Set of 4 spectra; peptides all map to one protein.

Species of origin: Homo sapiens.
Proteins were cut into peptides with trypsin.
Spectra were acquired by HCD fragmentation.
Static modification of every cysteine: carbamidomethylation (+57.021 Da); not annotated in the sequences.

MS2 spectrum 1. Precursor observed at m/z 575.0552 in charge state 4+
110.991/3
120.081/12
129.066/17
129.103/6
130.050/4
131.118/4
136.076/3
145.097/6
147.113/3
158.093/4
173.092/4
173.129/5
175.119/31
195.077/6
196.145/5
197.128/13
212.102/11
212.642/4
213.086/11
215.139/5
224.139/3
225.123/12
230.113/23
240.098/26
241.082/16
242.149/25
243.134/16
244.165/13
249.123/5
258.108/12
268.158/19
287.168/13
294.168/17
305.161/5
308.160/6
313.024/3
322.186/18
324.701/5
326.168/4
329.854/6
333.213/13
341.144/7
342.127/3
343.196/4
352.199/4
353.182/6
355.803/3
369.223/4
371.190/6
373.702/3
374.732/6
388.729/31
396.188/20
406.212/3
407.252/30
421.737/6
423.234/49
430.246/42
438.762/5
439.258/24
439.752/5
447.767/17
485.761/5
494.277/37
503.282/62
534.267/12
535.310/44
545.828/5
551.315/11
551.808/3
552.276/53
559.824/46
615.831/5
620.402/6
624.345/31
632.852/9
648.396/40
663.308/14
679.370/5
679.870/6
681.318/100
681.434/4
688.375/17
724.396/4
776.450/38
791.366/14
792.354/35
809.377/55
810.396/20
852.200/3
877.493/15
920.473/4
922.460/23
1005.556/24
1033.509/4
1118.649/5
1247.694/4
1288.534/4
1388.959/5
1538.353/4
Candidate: RHLQLQTQLEQLQEETFR
Confidence in the match: secure
Not ruled out: none in contention
Ion assignments:
120.08,F immonium
158.09,y_1-NH3
175.12,y_1
212.10,int QT-H2O
215.14,int LE-CO
225.12,int LE-H2O
230.11,int QT
240.10,int EQ-H2O
242.15,int LQ
243.13,int LE
249.12,int TF
258.11,int EQ
268.16,b_4^2
294.17,b_2
305.16,y_2-NH3
322.19,y_2
324.70,b_5^2
343.20,int LQT
353.18,int QLE-H2O
371.19,int QLE
388.73,b_6^2
396.19,y_6-H2O^2
406.21,y_3-NH3
407.25,b_3
423.23,y_3
430.25,b_7-H2O^2
439.26,b_7^2
494.28,b_8-H2O^2
503.28,b_8^2
534.27,y_4-H2O
535.31,b_4
551.32,b_9-NH3^2
552.28,y_4
559.82,b_9^2
615.83,b_10-NH3^2
620.40,a_5
624.35,b_10^2
648.40,b_5
663.31,y_5-H2O
679.37,b_11-H2O^2
679.87,b_11-H2O^2 M+1
681.32,y_5
688.38,b_11^2
776.45,b_6
791.37,y_6-H2O
792.35,y_6-NH3
809.38,y_6
877.49,b_7
922.46,y_7
1005.56,b_8
1118.65,b_9
1247.69,b_10

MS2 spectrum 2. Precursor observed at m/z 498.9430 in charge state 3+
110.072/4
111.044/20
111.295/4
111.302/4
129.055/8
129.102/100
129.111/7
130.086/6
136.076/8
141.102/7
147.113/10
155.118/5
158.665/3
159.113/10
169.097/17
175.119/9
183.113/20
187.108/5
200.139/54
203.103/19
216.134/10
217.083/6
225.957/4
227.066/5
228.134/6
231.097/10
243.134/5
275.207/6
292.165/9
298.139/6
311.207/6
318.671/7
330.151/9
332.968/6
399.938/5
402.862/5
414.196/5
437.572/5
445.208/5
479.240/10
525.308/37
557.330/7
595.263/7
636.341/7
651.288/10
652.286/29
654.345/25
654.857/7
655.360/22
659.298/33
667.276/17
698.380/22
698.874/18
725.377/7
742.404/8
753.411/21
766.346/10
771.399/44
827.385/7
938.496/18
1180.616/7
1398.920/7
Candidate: VSKLEGQVESYKK
Confidence in the match: secure
Not ruled out: none in contention
Ion assignments:
129.10,y_1-H2O
130.09,y_1-NH3
136.08,Y immonium
147.11,y_1
159.11,a_2
169.10,b_2-H2O
187.11,b_2
275.21,y_2
318.67,y_5-H2O^2
414.20,int EGQV
525.31,y_4
557.33,b_5
636.34,y_5-H2O
654.35,y_5
654.86,y_11^2
698.38,y_12^2
725.38,b_7-NH3
742.40,b_7
753.41,y_6
938.50,y_8
1180.62,y_10

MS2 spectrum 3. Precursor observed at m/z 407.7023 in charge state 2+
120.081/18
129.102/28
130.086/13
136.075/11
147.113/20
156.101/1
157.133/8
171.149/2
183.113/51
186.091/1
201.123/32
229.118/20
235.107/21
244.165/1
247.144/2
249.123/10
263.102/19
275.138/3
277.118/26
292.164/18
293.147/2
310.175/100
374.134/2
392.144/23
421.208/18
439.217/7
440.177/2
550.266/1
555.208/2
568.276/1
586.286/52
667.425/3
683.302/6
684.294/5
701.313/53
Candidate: LDFEYK
Confidence in the match: secure
Not ruled out: none in contention
Ion assignments:
120.08,F immonium
129.10,y_1-H2O
130.09,y_1-NH3
136.08,Y immonium
147.11,y_1
201.12,a_2
229.12,b_2
235.11,int DF-CO
249.12,int FE-CO
263.10,int DF
277.12,int FE
292.16,y_2-H2O
293.15,y_2-NH3
310.18,y_2
374.13,int DFE-H2O
392.14,int DFE
421.21,y_3-H2O
439.22,y_3
440.18,int FEY
555.21,int DFEY
568.28,y_4-H2O
586.29,y_4
683.30,y_5-H2O
701.31,y_5

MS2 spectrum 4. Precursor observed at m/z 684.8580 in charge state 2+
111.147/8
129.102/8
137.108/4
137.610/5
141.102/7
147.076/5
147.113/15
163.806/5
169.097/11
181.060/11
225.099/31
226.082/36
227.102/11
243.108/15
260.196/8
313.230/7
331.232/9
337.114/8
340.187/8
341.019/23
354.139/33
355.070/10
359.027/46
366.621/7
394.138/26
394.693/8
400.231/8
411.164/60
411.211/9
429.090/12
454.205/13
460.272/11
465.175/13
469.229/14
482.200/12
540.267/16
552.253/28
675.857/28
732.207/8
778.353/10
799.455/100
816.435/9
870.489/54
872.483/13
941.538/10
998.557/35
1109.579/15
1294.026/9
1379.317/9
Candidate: QNQGAAPEIQ(deam)ALK
Confidence in the match: secure
Not ruled out: none in contention
Ion assignments:
129.10,y_1-H2O
141.10,int AP-CO
147.11,y_1
169.10,int AP
225.10,b_2-H2O
226.08,b_2-NH3
227.10,int PE
243.11,b_2
260.20,y_2
331.23,y_3
340.19,int PEI
354.14,b_3-NH3
400.23,y_7^2
411.16,b_4-NH3
460.27,y_4
469.23,int PEIQ(deam)
482.20,b_5-NH3
540.27,int PEIQ(deam)A
552.25,b_6-H2O
675.86,parent-H2O^2
778.35,b_8-H2O
799.46,y_7
870.49,y_8
941.54,y_9
998.56,y_10
1109.58,y_11-NH3

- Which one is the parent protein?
  Protein Hook homolog 3 (HOOK3, Q86VS8).

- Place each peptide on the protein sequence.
  RHLQLQTQLEQLQEETFR (243-260), VSKLEGQVESYKK (313-325), LDFEYK (392-397), QNQGAAPEIQALK (622-634).

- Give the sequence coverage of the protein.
  Sequence coverage is 7% (50 of 718 residues).